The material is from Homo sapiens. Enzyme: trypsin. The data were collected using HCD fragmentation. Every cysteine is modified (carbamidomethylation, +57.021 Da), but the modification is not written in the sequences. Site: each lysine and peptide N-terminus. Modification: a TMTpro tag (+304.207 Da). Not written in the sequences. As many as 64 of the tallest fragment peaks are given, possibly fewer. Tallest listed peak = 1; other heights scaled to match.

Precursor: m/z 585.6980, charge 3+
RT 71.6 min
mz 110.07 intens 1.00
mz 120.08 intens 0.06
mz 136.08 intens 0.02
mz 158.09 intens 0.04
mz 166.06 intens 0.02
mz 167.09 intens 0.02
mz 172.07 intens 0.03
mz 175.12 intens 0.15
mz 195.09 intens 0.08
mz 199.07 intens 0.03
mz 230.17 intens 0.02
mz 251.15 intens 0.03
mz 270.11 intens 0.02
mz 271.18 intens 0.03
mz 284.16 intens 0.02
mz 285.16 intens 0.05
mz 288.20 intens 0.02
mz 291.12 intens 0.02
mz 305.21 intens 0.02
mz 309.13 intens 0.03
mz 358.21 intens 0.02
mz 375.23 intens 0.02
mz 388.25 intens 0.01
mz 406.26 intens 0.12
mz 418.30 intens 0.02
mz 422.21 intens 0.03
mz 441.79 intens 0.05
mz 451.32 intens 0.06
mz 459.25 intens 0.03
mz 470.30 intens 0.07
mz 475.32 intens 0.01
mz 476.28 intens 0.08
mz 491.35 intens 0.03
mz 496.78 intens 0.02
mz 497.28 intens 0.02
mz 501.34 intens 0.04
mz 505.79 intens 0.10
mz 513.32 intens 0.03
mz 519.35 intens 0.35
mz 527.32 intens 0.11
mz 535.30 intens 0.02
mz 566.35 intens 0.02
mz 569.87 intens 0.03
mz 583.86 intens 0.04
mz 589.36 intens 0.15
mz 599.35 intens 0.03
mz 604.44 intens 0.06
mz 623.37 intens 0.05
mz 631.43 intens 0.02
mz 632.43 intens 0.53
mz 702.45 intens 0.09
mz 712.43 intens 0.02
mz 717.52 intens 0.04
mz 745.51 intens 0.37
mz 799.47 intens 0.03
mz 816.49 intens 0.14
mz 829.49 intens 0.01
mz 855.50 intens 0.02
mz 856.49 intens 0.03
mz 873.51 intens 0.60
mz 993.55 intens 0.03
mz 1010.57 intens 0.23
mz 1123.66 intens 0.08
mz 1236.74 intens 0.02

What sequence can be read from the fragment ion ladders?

The precursor has m/z 585.6980 and charge 3+, which gives a neutral mass of 1754.072 Da.

y fragments, read from the C-terminus, starting with one water and one proton (19.018):
y1 175.12: +156.10 = R
y2 288.20: +113.08 = L/I
y3 375.23: +87.03 = S
y4 476.28: +101.05 = T
y5 589.36: +113.08 = L/I
y6 702.45: +113.09 = L/I
y7 816.49: +114.04 = N
y8 873.51: +57.02 = G
y9 1010.57: +137.06 = H
y10 1123.66: +113.09 = L/I
y11 1236.74: +113.08 = L/I
Delta (MH+ - last y): 518.34 = a gap, perhaps L/I + T, after taking off the terminal +304.21

b ladder as read from the N-terminus, with a proton (1.007) as the base:
b1 406.26: +405.25 = T with the terminal +304.21
b2 519.35: +113.09 = L/I
b3 632.43: +113.08 = L/I
b4 745.51: +113.08 = L/I

We match the spectrum to TLLLHGNIITSLR, calculated mass 1754.074 Da. The masses do not tell L from I, so that choice is not read from the ladders.

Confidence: 0.99
Identified fragments: 110.07: Imm-H | 873.51: y_8+ | 632.43: b_3+ | 745.51: b_4+ | 519.35: b_2+ | 1010.57: y_9+ | 175.12: y_1+ | 589.36: y_5+ | 816.49: y_7+ | 406.26: b_1+ | 527.32: b_7++ | 505.79: y_9++ | 702.45: y_6+ | 1123.66: y_10+ | 195.09: int. HG | 476.28: y_4+ | 470.30: b_6++ | 604.44: a_3+ | 285.16: int. GNI | 441.79: b_5++ | 717.52: a_4+ | 583.86: b_8++ | 501.34: b_2-H2O+ | 158.09: y_1-NH3+ | 856.49: y_8-NH3+ | 491.35: a_2+ | 271.18: y_2-NH3+ | 309.13: int. HGN | 993.55: y_9-NH3+ | 422.21: int. LHGN | 251.15: int. LH | 459.25: y_4-NH3+ | 799.47: y_7-NH3+ | 172.07: int. GN | 358.21: y_3-NH3+ | 1236.74: y_11+ | 375.23: y_3+ | 305.21: intact tag | 167.09: int. HG-CO | 855.50: y_8-H2O+ | 497.28: y_9-NH3++ | 288.20: y_2+ | 496.78: y_9-H2O++